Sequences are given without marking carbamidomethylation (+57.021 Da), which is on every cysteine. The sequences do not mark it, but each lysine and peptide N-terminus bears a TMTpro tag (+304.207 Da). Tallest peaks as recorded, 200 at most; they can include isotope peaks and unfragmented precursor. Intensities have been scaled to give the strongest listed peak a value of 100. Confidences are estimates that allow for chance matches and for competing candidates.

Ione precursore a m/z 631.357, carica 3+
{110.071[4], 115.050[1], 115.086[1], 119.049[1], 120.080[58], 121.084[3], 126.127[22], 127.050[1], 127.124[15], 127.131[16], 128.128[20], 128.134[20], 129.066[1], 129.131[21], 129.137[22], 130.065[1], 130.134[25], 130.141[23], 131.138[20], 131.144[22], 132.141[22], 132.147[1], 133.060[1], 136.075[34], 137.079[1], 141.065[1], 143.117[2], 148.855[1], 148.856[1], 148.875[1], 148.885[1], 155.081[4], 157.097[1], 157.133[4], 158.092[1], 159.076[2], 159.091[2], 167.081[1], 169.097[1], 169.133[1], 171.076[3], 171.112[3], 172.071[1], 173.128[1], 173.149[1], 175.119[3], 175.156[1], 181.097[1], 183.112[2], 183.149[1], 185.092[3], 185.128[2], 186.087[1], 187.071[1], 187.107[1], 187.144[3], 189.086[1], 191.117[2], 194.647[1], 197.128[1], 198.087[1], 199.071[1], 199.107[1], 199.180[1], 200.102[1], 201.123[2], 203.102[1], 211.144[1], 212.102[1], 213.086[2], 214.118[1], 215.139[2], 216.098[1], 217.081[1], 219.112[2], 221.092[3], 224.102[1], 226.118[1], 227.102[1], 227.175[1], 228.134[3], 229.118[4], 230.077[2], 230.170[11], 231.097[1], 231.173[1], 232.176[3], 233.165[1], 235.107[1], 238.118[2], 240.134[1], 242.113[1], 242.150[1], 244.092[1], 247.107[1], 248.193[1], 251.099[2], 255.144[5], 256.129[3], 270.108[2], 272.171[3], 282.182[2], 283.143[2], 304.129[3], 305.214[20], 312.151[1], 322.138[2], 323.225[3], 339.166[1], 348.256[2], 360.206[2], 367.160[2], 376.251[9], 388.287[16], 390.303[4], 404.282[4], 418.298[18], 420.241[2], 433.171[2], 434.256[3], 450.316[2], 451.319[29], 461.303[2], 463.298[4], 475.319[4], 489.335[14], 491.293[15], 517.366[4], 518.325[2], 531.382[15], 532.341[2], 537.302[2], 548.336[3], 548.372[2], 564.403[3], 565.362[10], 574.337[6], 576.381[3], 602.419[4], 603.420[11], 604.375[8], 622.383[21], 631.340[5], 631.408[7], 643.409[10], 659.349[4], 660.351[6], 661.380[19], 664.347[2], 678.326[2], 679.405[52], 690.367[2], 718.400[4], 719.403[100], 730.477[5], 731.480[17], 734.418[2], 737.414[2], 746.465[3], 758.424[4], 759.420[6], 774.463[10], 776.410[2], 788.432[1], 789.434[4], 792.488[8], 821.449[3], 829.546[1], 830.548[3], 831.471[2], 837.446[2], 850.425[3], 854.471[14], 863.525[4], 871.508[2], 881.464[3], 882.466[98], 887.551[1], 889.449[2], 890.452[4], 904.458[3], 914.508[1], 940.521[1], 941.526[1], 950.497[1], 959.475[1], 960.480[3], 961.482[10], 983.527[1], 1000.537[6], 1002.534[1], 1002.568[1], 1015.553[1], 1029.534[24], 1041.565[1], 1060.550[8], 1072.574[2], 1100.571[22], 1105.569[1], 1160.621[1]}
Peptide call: WLDYFALGGNK (99%)
Modifications: only the fixed ones
Calculated monoisotopic mass: 1891.0489 Da
Share of listed intensity explained: 65%
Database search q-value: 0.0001
Protein: Borealin (Cdca8, Q8BHX3)
Protein positions: 70-80
Protein's organism: Mus musculus
Measured neutral mass: 1891.049 Da
Explained peaks: 115.050 is GG internal; 120.080 is imm F; 121.084 is imm F 13C; 126.127 is reporter; 127.124 is reporter; 127.131 is reporter; 128.128 is reporter; 128.134 is reporter; 129.131 is reporter; 129.137 is reporter; 130.134 is reporter; 130.141 is reporter; 131.138 is reporter; 131.144 is reporter; 132.141 is reporter; 132.147 is reporter; 136.075 is imm Y; 137.079 is imm Y 13C; 143.117 is LG-CO internal; 157.133 is AL-CO internal; 159.091 is imm W; 171.112 is LG internal; 172.071 is GN internal; 185.128 is AL internal; 191.117 is FA-CO internal; 201.123 is LD-CO internal; 219.112 is FA internal; 228.134 is LGG internal; 229.118 is LD internal; 242.150 is ALG internal; 305.214 is tag ion; 451.319 is y1; 463.298 is a1; 491.293 is b1; 548.336 is y2-NH3; 565.362 is y2; 576.381 is a2; 604.375 is b2; 622.383 is y3; 679.405 is y4; 719.403 is b3; 792.488 is y5; 854.471 is a4; 863.525 is y6; 882.466 is b4; 1029.534 is b5; 1072.574 is a6; 1100.571 is b6

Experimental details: The biological material was derived from Mus musculus. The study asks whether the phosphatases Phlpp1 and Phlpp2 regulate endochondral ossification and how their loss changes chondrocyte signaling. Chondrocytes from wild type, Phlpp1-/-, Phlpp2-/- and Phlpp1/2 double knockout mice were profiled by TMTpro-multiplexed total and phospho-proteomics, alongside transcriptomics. Sample details: material: chondrocytes; extract: total protein (unenriched); fraction: 11. Digestion protease: trypsin. The instrument in this experiment was Orbitrap Fusion Lumos.